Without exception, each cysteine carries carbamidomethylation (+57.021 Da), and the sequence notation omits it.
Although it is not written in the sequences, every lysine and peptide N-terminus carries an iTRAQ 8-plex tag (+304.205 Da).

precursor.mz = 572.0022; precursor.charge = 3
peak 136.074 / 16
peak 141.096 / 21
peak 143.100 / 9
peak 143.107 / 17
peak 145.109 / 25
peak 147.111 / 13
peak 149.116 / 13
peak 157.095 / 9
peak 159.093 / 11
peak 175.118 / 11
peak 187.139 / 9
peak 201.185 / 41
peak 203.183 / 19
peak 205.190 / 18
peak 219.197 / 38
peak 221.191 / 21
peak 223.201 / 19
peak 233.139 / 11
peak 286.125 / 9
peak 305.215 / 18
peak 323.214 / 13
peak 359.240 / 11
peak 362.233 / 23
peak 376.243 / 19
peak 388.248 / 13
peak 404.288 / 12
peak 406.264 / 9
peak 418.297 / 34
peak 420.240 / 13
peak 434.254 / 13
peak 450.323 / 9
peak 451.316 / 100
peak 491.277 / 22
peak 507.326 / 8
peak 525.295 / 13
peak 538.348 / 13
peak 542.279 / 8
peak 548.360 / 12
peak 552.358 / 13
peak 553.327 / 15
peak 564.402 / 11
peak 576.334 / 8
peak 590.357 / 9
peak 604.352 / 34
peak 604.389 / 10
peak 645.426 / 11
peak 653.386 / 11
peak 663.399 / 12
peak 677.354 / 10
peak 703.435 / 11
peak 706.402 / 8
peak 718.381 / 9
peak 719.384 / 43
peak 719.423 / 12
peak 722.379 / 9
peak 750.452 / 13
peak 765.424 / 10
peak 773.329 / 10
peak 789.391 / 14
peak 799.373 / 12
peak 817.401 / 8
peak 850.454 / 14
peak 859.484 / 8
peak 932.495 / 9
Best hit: EGLVSCLLSK (high)
Monoisotopic mass: 1712.9956 Da; Error: -6.3 ppm; Bonds covered: 6 of 9; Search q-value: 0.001; Protein's organism: Felis catus; Observed mass: 1712.985 Da; Order not fixed by the main ion series: S5-L8
Fragment assignments: a1 = 406.264, b1 = 434.254, y1 = 451.316, b2 = 491.277, y2 = 538.348, b3 = 604.352, b4 = 703.435

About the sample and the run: The sample was taken from Felis catus. Sample conditions: time: 7 days post-infection. Protease: trypsin. The instrument used was TripleTOF 5600.